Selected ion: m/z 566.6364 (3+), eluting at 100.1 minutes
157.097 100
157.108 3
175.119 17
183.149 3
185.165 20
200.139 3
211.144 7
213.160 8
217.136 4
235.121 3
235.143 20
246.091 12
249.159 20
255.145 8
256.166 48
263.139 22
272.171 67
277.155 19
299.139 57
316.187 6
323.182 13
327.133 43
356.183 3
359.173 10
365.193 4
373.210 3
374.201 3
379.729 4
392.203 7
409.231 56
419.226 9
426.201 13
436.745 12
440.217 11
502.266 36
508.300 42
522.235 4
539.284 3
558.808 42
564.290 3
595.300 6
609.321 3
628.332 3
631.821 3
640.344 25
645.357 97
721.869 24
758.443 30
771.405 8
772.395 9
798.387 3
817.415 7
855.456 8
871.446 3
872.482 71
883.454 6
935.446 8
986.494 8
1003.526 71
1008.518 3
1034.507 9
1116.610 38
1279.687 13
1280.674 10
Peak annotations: 175.119 = y1 +R; 272.171 = y2 +P; 409.231 = y3 +H; 508.300 = y4 +V; 645.357 = y5 +H; 323.182 = y5 2+; 758.443 = y6 +I; 379.729 = y6 2+; 872.482 = y7 +N; 436.745 = y7 2+; 1003.526 = y8 +M; 502.266 = y8 2+; 1116.610 = y9 +L; 558.808 = y9 2+; 640.344 = y10 2+ +Y; 721.869 = y11 2+ +Y; 771.405 = y12 2+ +V; 157.097 = b1 +(carb)-I; 256.166 = b2 +V; 419.226 = b3 +Y; 157.108 = y1-H2O; 255.145 = y2-NH3; 392.203 = y3-NH3; 628.332 = y5-NH3; 855.456 = y7-NH3; 986.494 = y8-NH3; 631.821 = y10-NH3 2+; 235.121 = internal-HP; 235.143 = internal-VY-CO; 246.091 = internal-MN; 249.159 = internal-YL-CO; 263.139 = internal-VY; 277.155 = internal-YL; 299.139 = internal-YY-CO; 327.133 = internal-YY; 359.173 = internal-LMN; 365.193 = internal-NIH; 426.201 = internal-VYY; 440.217 = internal-YYL; 522.235 = internal-YLMN; 539.284 = internal-VYYL
Peptide matches:
#1 (carb)-IVYYLMNIHVHPR (90%)
Precursor mass error: +0.1 ppm
Intensity explained: 88%
Protein: 6-phosphofructo-2-kinase/fructose-2,6-bisphosphatase 2 (Pfkfb2, Q9JJH5)
Protein positions: 241-253
Protein's organism: Rattus norvegicus
Precursor neutral mass: 1696.887 Da
Order not shown by the fragments: none

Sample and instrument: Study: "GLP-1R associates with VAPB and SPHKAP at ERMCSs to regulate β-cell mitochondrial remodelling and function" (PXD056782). Sample origin: Rattus norvegicus. Experimental condition: material: beta cell line (insulinoma cells); extract: anti-FLAG co-immunoprecipitate, on-bead tryptic digest. The peptides result from digestion with trypsin. The mass spectrometer used was Q Exactive, with HCD as the fragmentation method.